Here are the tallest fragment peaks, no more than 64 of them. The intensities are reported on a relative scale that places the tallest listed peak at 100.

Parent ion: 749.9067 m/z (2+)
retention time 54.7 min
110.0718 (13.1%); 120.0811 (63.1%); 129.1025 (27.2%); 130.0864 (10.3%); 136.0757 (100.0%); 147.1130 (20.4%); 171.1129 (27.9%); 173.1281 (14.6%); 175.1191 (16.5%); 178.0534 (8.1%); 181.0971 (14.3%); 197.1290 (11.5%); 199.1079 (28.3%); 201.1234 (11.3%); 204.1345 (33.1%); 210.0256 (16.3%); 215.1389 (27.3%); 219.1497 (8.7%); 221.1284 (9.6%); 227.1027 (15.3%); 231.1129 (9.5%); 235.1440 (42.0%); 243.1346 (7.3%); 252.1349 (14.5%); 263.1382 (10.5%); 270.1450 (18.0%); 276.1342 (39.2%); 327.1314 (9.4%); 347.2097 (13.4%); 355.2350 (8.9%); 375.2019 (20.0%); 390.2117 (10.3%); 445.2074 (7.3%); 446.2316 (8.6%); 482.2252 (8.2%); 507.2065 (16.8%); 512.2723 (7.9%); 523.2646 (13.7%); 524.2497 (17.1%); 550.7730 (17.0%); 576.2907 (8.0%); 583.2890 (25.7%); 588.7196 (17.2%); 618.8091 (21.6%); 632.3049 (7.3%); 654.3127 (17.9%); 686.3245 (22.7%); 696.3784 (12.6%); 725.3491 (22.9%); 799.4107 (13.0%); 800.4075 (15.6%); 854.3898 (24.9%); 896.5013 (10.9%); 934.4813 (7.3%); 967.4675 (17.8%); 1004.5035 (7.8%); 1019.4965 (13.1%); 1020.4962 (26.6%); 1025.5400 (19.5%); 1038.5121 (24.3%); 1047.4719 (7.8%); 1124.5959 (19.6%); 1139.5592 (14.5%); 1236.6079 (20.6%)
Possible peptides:
1. GAFVVESIIHNQGK [confident, 99%]
Mods: none; Elemental formula: C67H107N19O20; Precursor error: +3.2 ppm; Explained intensity: 29%; Bonds covered: 9 of 13; Observed mass: 1497.799 Da; Peptide ends: one end was not made by the enzyme
Annotated peaks:
110.0718 → immonium H
120.0811 → immonium F
129.1025 → y1-H2O+
130.0864 → y1-NH3+
147.1130 → y1+
204.1345 → y2+
276.1342 → b3+
347.2097 → a4+
375.2019 → b4+
446.2316 → y4+
583.2890 → y5+
696.3784 → y6+
896.5013 → y8+
1025.5400 → y9+
1124.5959 → y10+

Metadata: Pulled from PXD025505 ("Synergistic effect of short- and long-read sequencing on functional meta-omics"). Recorded for this sample: organism: human gut metagenome; material: feces; clinical group: healthy; extract: protein fraction from sequential DNA/RNA/protein extraction, in-gel tryptic digest. Enzymatic digestion was performed using trypsin. MS/MS acquired on Q Exactive HF.